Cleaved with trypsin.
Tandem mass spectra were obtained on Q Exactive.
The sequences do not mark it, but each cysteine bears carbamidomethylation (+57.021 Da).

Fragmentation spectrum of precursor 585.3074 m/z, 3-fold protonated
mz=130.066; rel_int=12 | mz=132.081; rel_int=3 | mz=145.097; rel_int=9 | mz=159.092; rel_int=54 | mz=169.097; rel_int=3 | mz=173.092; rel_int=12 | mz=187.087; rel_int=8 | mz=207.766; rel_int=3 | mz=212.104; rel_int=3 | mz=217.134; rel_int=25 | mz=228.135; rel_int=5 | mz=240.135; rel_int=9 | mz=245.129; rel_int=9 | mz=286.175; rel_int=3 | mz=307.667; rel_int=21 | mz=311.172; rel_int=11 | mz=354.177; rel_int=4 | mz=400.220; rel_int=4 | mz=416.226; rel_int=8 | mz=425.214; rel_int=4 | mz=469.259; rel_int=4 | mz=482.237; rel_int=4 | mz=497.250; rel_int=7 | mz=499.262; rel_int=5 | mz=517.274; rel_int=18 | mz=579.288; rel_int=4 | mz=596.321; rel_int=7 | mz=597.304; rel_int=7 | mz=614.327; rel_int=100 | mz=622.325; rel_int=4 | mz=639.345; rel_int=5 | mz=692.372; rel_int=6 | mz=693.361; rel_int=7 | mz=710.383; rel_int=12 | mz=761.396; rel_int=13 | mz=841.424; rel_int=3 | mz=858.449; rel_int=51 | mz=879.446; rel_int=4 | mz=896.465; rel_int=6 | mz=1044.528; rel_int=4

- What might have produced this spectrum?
  TALNPAAAWPFPTGSRP
Est. probability: 0.99

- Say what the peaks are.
  y6 at 614.33; immonium W at 159.09; y8 at 858.45; int. PF-CO at 217.13; y6++ at 307.67; y5 at 517.27; y7 at 761.40; b2 at 173.09; b8 at 710.38; int. PAAA at 311.17; a2 at 145.10; int. PAA at 240.14; int. PF at 245.13; y4 at 416.23; y6-H2O at 596.32; int. PAAAW at 497.25; y6-NH3 at 597.30; b8-NH3 at 693.36; b9 at 896.47; b8-H2O at 692.37; int. LN at 228.14; y5-H2O at 499.26; b7 at 639.35; b4 at 400.22; int. NPAA at 354.18; y9 at 1044.53; b7-NH3 at 622.33; b9-NH3 at 879.45; b3 at 286.18; int. NP at 212.10; int. PA at 169.10; y8-NH3 at 841.42

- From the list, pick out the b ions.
  b2, b3, b4, b7, b8 and b9.

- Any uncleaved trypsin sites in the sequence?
  Zero missed sites.

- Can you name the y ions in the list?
  y4, y5, y6, y7, y8 and y9.